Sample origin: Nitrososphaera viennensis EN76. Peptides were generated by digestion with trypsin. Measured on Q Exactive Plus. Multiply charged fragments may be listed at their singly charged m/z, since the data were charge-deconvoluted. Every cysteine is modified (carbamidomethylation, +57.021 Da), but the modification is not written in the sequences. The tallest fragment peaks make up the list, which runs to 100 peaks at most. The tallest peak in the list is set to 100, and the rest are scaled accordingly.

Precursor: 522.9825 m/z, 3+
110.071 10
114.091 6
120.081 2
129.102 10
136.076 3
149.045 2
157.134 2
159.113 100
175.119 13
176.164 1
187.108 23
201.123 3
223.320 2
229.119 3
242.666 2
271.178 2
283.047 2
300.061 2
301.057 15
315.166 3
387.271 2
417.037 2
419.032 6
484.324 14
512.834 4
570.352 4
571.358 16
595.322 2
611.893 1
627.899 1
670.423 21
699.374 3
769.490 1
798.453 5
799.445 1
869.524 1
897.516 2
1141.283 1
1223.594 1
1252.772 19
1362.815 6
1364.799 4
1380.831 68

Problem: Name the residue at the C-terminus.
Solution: Arginine, written R.

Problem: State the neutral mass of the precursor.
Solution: M = (m/z − 1.00728) × 3 = 1565.926 Da.

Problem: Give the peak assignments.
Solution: y1 +R (175.119), y3 +VI (387.271), y4 +P (484.324), y4²⁺ (242.666), y5 +S (571.358), y6 +V (670.423), y7 +V (769.490), y9²⁺ +RV (512.834), y10²⁺ +D (570.352), y11 +I (1252.772), y12 +Q (1380.831), b2 +SV (187.108), b3 +Q (315.166), b6 +IDR (699.374), b7 +V (798.453), b8 +V (897.516), y2-NH3 (271.178), y12-H2O (1362.815), a2 (159.113), a8 (869.524), internal-ID-CO (201.123), internal-ID (229.119)

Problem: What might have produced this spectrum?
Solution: SVQIDRVVVSPVIR (almost certain, 99%)

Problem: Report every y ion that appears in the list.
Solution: y1, y3, y4, y5, y6, y7, y9, y10, y11 and y12.